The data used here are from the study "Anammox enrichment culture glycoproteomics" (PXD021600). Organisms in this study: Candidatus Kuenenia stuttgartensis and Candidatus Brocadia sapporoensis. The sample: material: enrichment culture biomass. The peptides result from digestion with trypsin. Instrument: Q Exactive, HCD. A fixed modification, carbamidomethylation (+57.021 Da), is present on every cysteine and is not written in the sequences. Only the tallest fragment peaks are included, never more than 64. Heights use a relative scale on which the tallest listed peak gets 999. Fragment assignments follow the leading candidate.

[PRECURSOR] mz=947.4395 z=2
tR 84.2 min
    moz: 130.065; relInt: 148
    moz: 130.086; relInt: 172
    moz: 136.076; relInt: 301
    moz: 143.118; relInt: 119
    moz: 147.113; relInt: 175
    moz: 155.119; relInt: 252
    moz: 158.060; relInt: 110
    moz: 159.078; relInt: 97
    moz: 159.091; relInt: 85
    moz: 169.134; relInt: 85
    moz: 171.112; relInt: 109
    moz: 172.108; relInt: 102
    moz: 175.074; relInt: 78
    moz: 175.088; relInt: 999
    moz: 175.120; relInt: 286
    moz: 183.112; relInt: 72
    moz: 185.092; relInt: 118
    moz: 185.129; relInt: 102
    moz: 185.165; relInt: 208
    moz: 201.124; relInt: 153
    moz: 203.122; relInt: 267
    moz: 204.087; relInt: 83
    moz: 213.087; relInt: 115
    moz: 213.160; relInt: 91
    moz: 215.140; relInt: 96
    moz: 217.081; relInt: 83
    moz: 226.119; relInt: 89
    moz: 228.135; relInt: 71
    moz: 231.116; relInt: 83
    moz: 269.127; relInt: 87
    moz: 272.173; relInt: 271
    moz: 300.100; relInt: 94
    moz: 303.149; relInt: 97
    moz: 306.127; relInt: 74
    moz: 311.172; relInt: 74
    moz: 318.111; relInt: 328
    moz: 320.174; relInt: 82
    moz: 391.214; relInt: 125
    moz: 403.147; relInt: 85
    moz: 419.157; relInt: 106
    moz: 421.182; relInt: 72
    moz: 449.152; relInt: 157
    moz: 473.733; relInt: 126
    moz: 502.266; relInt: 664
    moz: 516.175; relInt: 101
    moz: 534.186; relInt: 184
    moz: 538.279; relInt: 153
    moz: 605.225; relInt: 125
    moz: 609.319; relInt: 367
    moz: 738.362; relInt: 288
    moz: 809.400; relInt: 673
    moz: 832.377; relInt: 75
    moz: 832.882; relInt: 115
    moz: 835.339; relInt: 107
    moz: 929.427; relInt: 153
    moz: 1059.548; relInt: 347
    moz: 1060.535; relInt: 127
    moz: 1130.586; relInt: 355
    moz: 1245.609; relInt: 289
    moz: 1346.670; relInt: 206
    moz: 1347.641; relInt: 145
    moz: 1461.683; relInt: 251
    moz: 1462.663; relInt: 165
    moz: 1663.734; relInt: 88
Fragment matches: 320.174 is y2 +MR[Methyl] | 391.214 is y3 +A | 538.279 is y4 +F | 609.319 is y5 +A | 738.362 is y6 +E | 809.400 is y7 +A | 473.733 is y8²⁺ +H | 1059.548 is y9 +I | 1130.586 is y10 +A | 1245.609 is y11 +D | 1346.670 is y12 +T | 1461.683 is y13 +D | 1663.734 is y14 +W[Oxidation] | 832.377 is y14²⁺ | 231.116 is b2 +VM | 835.339 is b7 | 172.108 is y1-NH3 | 303.149 is y2-NH3 | 929.427 is y8-NH3 | 203.122 is a2 | 403.147 is int. DTDA | 419.157 is int. W[Oxidation]DT | 449.152 is int. MW[Oxidation]D | 534.186 is int. W[Oxidation]DTD | 159.091 is imm(W) | 832.882 is y14²⁺ 13C
Peptide matches:
1. VMW[Oxidation]DTDAIHAEAFAMR[Methyl] 0.90
Modified residues: oxidation on W3 and methylation on R16; Formula: C83H124N22O25S2; Mass error: +5.0 ppm; Matched intensity: 43%